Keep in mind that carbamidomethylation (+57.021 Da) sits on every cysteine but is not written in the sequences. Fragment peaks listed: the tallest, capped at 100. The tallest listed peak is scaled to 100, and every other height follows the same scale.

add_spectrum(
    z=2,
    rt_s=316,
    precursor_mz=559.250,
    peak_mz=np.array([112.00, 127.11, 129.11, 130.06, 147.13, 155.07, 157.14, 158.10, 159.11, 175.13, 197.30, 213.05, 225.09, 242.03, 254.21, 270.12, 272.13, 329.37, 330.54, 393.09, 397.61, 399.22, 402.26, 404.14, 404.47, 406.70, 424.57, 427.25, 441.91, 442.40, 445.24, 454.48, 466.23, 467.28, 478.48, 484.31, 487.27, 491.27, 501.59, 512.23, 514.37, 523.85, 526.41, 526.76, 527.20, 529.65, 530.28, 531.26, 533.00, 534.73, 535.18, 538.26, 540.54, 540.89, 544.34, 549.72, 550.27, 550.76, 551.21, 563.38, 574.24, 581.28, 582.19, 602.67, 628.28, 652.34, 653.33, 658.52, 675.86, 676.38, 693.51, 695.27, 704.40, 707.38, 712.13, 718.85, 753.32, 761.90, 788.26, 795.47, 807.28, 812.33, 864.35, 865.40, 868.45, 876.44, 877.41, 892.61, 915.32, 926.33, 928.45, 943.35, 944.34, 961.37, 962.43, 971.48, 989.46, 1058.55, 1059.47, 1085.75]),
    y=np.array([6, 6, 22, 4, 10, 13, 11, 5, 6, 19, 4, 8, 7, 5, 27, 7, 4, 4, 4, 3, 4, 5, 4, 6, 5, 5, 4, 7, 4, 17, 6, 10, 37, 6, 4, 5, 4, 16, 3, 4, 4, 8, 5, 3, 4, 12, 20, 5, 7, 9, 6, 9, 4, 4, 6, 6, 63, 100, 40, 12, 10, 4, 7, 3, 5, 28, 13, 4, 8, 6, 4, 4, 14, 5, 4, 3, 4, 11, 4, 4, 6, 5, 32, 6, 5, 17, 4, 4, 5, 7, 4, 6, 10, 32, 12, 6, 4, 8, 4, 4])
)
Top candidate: RPGPEDCMR
Probability correct: 99%
PTMs: only the fixed ones | Formula: C43H72N16O15S2 | Calculated mass: 1116.4804 Da | Explained intensity: 35% | Backbone bonds with an ion: 7 of 8 | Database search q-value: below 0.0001 | Species: Nitrosopumilus maritimus | Precursor neutral mass: 1116.485 Da
Peak assignments: y1 175.13, y3 466.23, y4 581.28, y6 807.28, y7 864.35, y8 961.37, b2 254.21, b6 652.34, b7 812.33, y1-18 157.14, y8-17 944.34, b8-17 926.33, a1 129.11, prec-18(2+) 550.27, y3+i 467.28, b6+i 653.33, y7+i 865.40, y8+i 962.43

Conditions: Organism: Nitrosopumilus maritimus SCM1. Sample details: strain: SCM1; material: whole cells; medium: trace metal clean medium with 1 mM ammonia. The peptides come from proteins digested with trypsin. Acquired on Orbitrap Fusion. Fragment m/z values are accurate only to about 0.5.